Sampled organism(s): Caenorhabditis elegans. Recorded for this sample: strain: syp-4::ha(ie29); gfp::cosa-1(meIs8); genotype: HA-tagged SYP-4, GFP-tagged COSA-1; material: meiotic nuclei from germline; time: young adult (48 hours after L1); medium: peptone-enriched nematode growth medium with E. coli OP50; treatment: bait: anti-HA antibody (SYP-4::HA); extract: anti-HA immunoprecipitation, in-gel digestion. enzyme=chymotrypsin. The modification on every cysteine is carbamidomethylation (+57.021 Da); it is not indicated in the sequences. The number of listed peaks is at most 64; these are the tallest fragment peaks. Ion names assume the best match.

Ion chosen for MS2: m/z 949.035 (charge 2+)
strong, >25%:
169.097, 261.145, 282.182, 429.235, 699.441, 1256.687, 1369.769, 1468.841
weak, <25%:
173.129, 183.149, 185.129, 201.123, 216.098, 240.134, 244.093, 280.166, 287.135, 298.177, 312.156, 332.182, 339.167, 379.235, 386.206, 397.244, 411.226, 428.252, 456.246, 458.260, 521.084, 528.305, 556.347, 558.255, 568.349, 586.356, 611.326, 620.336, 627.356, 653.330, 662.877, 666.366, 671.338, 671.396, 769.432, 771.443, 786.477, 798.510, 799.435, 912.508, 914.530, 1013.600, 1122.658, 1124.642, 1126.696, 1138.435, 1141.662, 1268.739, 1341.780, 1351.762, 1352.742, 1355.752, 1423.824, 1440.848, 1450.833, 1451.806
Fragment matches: 261.145 y2 +LE, 332.182 y3 +A, 429.235 y4 +P, 528.305 y5 +V, 201.123 b2 +LS, 458.260 b4 +EK, 586.356 b5 +K, 699.441 b6 +I, 786.477 b7 +S, 914.530 b8 +Q, 1013.600 b9 +V, 1141.662 b10 +Q, 1256.687 b11 +D, 1369.769 b12 +I, 1468.841 b13 +V, 411.226 y4-18, 312.156 b3-18, 568.349 b5-18, 1124.642 b10-17, 620.336 b11-17^2, 1351.762 b12-18, 1352.742 b12-17, 1450.833 b13-18, 1451.806 b13-17, 173.129 a2, 1341.780 a12, 1440.848 a13, 169.097 internal-PA, 185.129 internal-AL, 216.098 internal-SQ, 244.093 internal-QD, 282.182 internal-PAL, 428.252 internal-ISQV, 456.246 internal-VQDI
Potential peptides:
1. LSEKKISQVQDIVPALE	99%
Matched intensity: 77% | Cleavages seen: 13 of 16 | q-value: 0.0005 | Precursor neutral mass: 1896.055 Da | Termini: one end was not made by the enzyme | Order not shown by the fragments: L1-S2, E3-K4, L16-E17